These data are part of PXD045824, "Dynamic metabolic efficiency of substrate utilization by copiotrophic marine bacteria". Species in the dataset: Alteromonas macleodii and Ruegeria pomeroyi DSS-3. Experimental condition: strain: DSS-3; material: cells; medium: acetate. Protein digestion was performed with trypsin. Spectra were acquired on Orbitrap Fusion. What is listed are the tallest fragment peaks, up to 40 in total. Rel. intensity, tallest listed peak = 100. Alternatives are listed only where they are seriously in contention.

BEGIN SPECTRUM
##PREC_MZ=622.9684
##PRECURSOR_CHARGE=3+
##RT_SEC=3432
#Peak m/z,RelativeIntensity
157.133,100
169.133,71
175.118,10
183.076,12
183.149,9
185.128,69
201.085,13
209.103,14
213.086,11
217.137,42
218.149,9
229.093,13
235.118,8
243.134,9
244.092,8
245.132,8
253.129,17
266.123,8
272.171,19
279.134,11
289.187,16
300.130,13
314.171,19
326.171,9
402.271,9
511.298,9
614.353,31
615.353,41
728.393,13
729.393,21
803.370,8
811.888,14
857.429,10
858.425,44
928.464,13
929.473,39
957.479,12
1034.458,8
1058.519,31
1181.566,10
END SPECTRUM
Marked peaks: y4 (511.298), y8 (957.479), y10 +SH (1181.566), y15++ (811.888), b2 +LM (245.132), y15-NH3++ (803.370), a2 (217.137)
Best match: LMNNAAASHVSMEHNLK
Certainty: 0.90
Next best: n/a
PTMs: none | Chemical formula: C77H127N25O25S2 | Explained intensity: 13% | Cleavages seen: 4 of 16 | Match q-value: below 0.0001 | Protein's organism: Ruegeria pomeroyi | Neutral mass: 1865.883 Da | Order not fixed by the main ion series: L1-M2, N3-A7, S8-H9, V10-E13, H14-K17